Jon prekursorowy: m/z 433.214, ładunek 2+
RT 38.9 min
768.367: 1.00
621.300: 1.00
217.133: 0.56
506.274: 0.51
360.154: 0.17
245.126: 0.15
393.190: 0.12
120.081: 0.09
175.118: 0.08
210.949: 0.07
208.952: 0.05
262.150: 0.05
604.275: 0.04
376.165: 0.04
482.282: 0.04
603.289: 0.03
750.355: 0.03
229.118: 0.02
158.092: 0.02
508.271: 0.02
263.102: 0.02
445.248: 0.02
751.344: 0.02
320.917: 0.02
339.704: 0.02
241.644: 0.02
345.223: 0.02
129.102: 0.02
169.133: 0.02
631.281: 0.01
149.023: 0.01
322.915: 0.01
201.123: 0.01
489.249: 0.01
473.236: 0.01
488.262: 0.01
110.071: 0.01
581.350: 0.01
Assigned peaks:
mz,ion
175.118,y1 +R
262.150,y2 +S
393.190,y3 +M
506.274,y4 +L
621.300,y5 +D
768.367,y6 +F
245.126,b2 +PF
360.154,b3 +D
473.236,b4 +L
604.275,b5 +M
158.092,y1-NH3
376.165,y3-NH3
488.262,y4-H2O
489.249,y4-NH3
603.289,y5-H2O
750.355,y6-H2O
751.344,y6-NH3
217.133,a2
201.123,internal DL-CO
229.118,internal DL
263.102,internal FD
120.081,Imm-F
Proposed sequence: PFDLMSR
Confidence: 99%
Calculated monoisotopic mass: 864.4164 Da
Cleavages seen: 6 of 6
Source protein: Inositol monophosphatase 1 (IMPA1, P29218)
Position in protein: 242-248

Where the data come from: The sample derives from Homo sapiens. The data were collected using HCD fragmentation.